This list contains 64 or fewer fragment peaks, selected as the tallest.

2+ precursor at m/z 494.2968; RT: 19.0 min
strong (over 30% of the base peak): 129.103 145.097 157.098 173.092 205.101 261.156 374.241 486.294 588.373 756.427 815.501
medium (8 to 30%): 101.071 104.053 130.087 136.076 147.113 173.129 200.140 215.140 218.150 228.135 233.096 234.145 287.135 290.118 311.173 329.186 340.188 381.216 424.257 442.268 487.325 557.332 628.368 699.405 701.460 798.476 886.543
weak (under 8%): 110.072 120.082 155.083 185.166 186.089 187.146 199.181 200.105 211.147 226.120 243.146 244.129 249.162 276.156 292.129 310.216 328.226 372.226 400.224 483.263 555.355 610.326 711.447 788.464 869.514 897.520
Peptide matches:
1. TANLTIINK	99%
Calculated monoisotopic mass: 986.5760 Da
Intensity explained: 51%
Bonds covered: 8 of 8
Order taken from the database: none
Annotation:
y1-H2O 129.103
y1-NH3 130.087
a2 145.097
y1 147.113
b2-H2O 155.083
b2 173.092
internal-AN 186.089
internal-LT-CO 187.146
internal-NL-CO 200.140
internal-LT 215.140
internal-NL 228.135
y2-H2O 243.146
y2-NH3 244.129
y2 261.156
b3 287.135
internal-LTI 328.226
a4 372.226
y3 374.241
b4 400.224
internal-NLTI 442.268
y4 487.325
y5 588.373
y6 701.460
y7-NH3 798.476
y7 815.501
y8-NH3 869.514
y8 886.543

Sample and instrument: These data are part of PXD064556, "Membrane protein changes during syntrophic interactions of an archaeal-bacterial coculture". The study covers Nitratidesulfovibrio vulgaris str. Hildenborough and Methanococcus maripaludis S2. Stationary-phase cells pelleted, washed, sonicated in Tris; 100 µg protein reduced, alkylated and trypsin-digested by protein aggregation capture; peptides analysed by EASY nanoLC1000 with Orbitrap Exploris 480 MS/MS, label-free. Conditions of this sample: treatment: monoculture; material: whole cells; medium: CCMA medium, anaerobic, 37 °C; time: stationary phase. Proteolysis was carried out with trypsin. The instrument was Orbitrap Exploris 480, and the fragmentation method was HCD.